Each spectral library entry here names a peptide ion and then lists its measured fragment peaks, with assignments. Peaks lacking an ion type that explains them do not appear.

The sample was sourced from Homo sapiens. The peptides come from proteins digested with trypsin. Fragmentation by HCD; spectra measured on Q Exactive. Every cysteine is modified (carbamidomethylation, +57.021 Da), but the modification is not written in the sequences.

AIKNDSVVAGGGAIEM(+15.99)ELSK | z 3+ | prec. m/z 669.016
  147.1113   0.206 (y1)
  157.1335   0.202 (a2)
  186.0855   0.147 (internal AGG)
  228.1329   0.115 (internal VAG)
  234.1447   0.268 (y2)
  242.1501   0.201 (internal GAI)
  243.1081   0.119 (internal AGGG)
  416.1788   0.120 (internal NDSV)
  433.2191   0.219 (y7++)
  623.3024   0.288 (y5)
  639.3257   0.129 (y13++)
  688.3469   0.212 (y6-CH4SO)
  710.3797   0.197 (b7-H2O)
  728.3903   0.727 (b7)
  752.3450   1.000 (y6)
  801.4351   0.155 (y7-CH4SO)
  827.4600   0.332 (b8)
  865.4292   0.772 (y7)
  936.4675   0.216 (y8)
  993.4861   0.302 (y9)
  1050.5079   0.157 (y10)
  1051.5111   0.169 (y10 isotope)
  1107.5425   0.674 (y11)
  1114.5659   0.155 (y12-CH4SO)
  1140.5938   0.137 (b13)
  1178.5787   0.267 (y12)
Match probability: 99%